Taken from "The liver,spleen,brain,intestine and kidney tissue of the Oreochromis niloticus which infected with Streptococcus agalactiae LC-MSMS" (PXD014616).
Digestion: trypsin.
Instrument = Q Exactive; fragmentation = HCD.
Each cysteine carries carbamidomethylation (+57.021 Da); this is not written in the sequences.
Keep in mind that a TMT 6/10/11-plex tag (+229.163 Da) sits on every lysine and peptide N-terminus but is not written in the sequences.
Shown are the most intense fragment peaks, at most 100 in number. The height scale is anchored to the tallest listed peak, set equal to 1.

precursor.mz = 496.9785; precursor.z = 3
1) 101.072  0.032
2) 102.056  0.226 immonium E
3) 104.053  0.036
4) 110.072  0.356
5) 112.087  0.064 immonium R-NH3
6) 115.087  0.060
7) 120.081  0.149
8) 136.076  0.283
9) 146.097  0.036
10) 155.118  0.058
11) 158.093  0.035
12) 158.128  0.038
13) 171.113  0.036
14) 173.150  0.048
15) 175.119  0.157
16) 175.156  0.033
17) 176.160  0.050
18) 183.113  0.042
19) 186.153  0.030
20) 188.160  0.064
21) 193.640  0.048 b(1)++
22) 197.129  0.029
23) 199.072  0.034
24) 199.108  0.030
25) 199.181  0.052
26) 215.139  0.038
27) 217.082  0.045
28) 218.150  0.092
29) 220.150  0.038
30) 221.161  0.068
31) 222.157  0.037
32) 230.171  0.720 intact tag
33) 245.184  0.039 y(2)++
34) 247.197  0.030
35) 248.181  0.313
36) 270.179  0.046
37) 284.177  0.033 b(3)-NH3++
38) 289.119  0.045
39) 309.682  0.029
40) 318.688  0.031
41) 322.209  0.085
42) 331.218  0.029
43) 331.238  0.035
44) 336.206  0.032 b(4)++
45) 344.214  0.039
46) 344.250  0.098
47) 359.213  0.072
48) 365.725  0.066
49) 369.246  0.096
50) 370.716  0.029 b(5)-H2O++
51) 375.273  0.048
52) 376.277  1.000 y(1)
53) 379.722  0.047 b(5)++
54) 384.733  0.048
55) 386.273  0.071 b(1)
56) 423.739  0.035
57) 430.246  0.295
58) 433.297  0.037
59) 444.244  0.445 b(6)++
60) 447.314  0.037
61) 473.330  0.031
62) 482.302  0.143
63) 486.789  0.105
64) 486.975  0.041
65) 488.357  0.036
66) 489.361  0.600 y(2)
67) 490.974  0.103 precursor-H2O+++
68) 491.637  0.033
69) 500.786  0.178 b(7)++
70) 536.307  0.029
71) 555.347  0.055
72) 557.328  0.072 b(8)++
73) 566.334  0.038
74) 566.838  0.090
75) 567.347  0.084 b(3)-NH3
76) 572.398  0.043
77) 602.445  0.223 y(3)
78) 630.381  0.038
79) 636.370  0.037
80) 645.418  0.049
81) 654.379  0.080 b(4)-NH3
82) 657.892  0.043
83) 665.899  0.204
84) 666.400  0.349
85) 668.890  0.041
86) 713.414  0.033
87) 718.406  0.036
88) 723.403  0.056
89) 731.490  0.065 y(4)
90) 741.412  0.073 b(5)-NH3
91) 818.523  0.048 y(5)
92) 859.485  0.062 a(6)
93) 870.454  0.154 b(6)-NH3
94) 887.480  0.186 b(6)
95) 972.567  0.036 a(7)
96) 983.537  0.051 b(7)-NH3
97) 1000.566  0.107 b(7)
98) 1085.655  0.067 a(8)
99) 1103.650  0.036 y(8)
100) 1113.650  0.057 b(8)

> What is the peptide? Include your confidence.
* RPTSSELLK	99%

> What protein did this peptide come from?
Serine/threonine-protein kinase OSR1 (oxsr1b, A0A669CI24), residues 279 to 287.

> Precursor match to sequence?
The m/z calculates to 496.9765, so the error is +4.0 ppm.

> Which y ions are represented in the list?
y1, y2, y3, y4, y5 and y8.